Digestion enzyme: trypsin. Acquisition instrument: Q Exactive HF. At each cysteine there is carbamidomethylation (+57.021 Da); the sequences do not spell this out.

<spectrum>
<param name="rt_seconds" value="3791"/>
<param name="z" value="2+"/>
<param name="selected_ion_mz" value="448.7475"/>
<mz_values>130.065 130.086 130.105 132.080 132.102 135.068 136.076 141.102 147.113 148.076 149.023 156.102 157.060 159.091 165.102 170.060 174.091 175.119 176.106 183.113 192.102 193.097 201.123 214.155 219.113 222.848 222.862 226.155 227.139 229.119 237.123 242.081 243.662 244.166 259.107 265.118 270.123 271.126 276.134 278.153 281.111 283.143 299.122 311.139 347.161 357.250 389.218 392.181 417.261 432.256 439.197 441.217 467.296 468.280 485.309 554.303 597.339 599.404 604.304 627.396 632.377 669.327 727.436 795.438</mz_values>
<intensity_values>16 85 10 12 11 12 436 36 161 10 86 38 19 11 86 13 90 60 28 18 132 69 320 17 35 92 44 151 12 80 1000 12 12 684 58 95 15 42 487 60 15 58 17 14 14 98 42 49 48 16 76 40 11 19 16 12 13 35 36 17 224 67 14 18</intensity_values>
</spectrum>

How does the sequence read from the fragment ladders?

A neutral mass of 895.480 Da follows from the precursor at m/z 448.7475 with charge 2+.

y ions, from the C-terminus, starting at water plus a proton (19.018):
y1 147.113: +128.095 = K
y2 244.166: +97.053 = P
y3 357.250: +113.084 = L/I
y4 485.309: +128.059 = Q
y5 632.377: +147.068 = F
y6 795.438: +163.061 = Y
Last y ion to MH+: 101.05 = T

We match the spectrum to TYFQIPK, calculated mass 895.480 Da. The ladders do not distinguish L from I.

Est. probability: 0.99
Matched peaks: 147.11 y1 | 244.17 y2 | 357.25 y3 | 485.31 y4 | 632.38 y5 | 795.44 y6 | 265.12 b2 | 130.09 y1-NH3 | 226.16 y2-H2O | 227.14 y2-NH3 | 467.30 y4-H2O | 468.28 y4-NH3 | 237.12 a2 | 276.13 FQ internal | 283.14 YF-CO internal | 311.14 YF internal | 389.22 FQI internal | 439.20 YFQ internal | 136.08 immonium Y